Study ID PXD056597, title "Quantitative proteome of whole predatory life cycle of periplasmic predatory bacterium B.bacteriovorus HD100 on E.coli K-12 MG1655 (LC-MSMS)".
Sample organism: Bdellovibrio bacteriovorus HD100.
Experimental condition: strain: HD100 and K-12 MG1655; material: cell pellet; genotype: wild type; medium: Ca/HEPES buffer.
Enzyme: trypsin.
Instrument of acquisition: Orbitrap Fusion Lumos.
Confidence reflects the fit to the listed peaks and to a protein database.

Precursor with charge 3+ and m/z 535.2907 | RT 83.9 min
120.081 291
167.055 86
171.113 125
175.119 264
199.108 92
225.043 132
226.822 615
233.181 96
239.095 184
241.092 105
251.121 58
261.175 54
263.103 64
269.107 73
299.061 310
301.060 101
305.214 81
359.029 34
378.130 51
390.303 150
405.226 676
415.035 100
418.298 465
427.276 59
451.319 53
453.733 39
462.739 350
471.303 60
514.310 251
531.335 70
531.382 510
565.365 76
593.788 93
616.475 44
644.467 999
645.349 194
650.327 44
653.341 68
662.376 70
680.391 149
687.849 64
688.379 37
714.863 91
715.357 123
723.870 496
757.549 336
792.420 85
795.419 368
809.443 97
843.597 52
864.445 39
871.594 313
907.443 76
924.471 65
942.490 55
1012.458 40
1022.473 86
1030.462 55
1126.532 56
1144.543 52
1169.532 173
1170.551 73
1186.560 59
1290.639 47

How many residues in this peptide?
A total of 10 residues.

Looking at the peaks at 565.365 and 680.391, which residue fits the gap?
The observed gap, 115.026, agrees with the residue mass of aspartate (D), 115.027.

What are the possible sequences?
#1 (+304.21)-IFDDFMSLRR (99%)

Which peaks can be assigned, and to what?
405.226 y6(2+) | 418.298 b1 | 795.419 b4 | 462.739 y7(2+) | 120.081 imm F | 175.119 y1 | 514.310 y4-17 | 645.349 y5-17 | 1169.532 y9-17 | 390.303 a1 | 680.391 b3 | 809.443 y6 | 593.788 y9(2+) | 1022.473 y8-17 | 792.420 y6-17 | 305.214 cleaved tag | 907.443 y7-17 | 565.365 b2 | 662.376 y5 | 531.335 y4 | 924.471 y7 | 263.103 internal-FD | 427.276 y3-17 | 1186.560 y9 | 942.490 b5 | 378.130 internal-FDD | 453.733 y7-18(2+)

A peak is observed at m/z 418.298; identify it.
The ion at m/z 418.298 is b1, corresponding to the first residue (I), charge 1+.

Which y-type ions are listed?
y1, y4, y5, y6, y7 and y9.

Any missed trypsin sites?
missed=1; after R9.

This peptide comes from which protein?
Uncharacterized protein (Bd2744, Q6MJM8), residues 313 to 322.